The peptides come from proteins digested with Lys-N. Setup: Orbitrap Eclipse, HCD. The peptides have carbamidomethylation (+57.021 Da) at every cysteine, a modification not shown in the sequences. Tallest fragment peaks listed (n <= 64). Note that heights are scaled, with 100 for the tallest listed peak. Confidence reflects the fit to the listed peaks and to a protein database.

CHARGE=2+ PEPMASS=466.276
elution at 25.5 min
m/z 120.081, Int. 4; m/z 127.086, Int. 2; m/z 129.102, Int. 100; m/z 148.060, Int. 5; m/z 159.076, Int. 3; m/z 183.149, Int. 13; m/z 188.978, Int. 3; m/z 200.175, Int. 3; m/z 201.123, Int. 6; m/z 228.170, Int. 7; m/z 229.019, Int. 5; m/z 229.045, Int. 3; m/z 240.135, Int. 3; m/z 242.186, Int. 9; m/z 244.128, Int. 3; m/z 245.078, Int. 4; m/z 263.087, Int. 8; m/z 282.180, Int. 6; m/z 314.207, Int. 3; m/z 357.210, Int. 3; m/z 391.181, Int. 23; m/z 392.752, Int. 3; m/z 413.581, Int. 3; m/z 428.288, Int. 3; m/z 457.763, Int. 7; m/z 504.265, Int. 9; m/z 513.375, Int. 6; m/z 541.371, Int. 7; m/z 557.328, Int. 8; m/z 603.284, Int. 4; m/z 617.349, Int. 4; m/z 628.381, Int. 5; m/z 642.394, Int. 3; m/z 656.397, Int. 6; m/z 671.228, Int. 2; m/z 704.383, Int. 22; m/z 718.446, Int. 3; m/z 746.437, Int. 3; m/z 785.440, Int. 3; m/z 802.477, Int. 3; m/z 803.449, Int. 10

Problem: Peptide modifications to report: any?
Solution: No, nothing to report.

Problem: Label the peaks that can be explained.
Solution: y1 +E at 148.060 | y2 +D at 263.087 | y3 +K at 391.181 | y4 +I at 504.265 | y5 +L at 617.349 | y6 +S at 704.383 | y7 +V at 803.449 | b2 +KV at 228.170 | b4 +SL at 428.288 | b5 +I at 541.371 | b7++ +KD at 392.752 | y2-H2O at 245.078 | y7-H2O at 785.440 | a2 at 200.175 | a5 at 513.375 | parent-NH3++ at 457.763 | int SLI at 314.207 | int IKD at 357.210

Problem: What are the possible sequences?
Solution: KVSLIKDE 99%

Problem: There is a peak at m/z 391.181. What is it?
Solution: The peak at m/z 391.181 belongs to y3, i.e. the last 3 residues (KDE), charge 1+.